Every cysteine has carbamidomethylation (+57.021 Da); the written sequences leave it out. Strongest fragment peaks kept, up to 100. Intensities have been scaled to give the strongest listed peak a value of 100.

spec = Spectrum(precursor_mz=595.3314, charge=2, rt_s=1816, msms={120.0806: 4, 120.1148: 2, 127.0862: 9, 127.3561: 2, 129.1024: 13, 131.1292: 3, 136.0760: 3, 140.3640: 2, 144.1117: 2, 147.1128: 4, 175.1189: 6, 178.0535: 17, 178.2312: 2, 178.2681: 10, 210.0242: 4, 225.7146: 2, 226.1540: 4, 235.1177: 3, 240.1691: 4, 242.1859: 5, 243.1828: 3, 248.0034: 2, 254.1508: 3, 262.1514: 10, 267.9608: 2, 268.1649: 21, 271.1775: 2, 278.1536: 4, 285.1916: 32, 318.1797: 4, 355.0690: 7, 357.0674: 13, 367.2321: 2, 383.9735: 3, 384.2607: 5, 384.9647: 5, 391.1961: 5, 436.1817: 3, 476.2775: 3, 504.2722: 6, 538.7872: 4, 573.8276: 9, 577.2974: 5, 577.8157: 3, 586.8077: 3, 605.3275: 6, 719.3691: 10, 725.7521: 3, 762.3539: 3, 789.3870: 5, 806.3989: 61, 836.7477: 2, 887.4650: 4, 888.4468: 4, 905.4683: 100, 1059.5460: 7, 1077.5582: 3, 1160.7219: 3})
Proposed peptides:
  IK[Carbamyl]VSNTLESR: 90%
Mods: carbamylation on K2
Chemical formula: C49H88N16O18
Monoisotopic mass: 1188.6463 Da
Explained intensity: 61%
Cleavages seen: 9 of 9
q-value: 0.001
Neutral mass: 1188.648 Da
Order taken from the database: none
Matched peaks:
175.1189 y(1)
243.1828 int K[Carbamyl]V-CO
262.1514 y(2)
268.1649 b(2)-NH3
271.1775 int K[Carbamyl]V
285.1916 b(2)
367.2321 b(3)-NH3
384.2607 b(3)
391.1961 y(3)
504.2722 y(4)
538.7872 y(9)²⁺
605.3275 y(5)
719.3691 y(6)
806.3989 y(7)
887.4650 y(8)-H2O
888.4468 y(8)-NH3
905.4683 y(8)
1059.5460 y(9)-NH3

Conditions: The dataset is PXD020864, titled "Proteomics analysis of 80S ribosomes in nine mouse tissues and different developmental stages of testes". Taxonomy: Mus musculus. Experimental condition: material: brain; time: adult; extract: 80S ribosome (monosome) proteins. Digest: trypsin. Instrument = Orbitrap Fusion Lumos; fragmentation = HCD.